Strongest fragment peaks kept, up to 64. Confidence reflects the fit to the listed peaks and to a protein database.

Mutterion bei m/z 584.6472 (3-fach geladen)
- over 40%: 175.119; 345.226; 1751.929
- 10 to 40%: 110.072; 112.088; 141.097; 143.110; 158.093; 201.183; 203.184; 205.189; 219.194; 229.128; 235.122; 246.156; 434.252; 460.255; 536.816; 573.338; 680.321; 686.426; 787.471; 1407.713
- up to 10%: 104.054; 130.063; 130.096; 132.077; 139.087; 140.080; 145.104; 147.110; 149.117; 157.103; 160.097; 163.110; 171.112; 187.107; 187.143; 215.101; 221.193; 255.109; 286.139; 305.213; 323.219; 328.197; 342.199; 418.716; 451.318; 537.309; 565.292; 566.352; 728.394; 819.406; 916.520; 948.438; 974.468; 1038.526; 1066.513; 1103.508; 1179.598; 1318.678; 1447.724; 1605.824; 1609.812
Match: (+304.21)-EMDRETLIDVAR
Estimated probability: 99%
Precursor error: +0.4 ppm; Intensity explained: 66%; Bond coverage: 11 of 11; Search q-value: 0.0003; Source protein: T-complex protein 1 subunit zeta (CCT6A, P40227); Location: 142-153; Observed mass: 1750.920 Da; Order taken from the database: none
Fragment ions: 175.119: y1 | 246.156: y2 | 345.226: y3 | 460.255: y4 | 573.338: y5 | 686.426: y6 | 787.471: y7 | 916.520: y8 | 536.816: y9(2+) | 1318.678: y11 | 434.252: b1 | 565.292: b2 | 680.321: b3 | 418.716: b4(2+) | 1066.513: b6 | 1179.598: b7 | 1407.713: b9 | 158.093: y1-NH3 | 229.128: y2-NH3 | 328.197: y3-NH3 | 819.406: b4-NH3 | 948.438: b5-NH3 | 537.309: a2 | 1038.526: a6 | 1751.929: prec | 171.112: internal VA | 286.139: internal DVA | 104.054: imm M | 112.088: imm R-NH3 | 305.213: tag ion

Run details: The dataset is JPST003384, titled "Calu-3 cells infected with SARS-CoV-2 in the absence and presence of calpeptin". The sample was sourced from Homo sapiens. Sample details: strain: Calu-3; material: cells. The digesting enzyme was trypsin. Measurements were performed with TripleTOF 5600 as the instrument.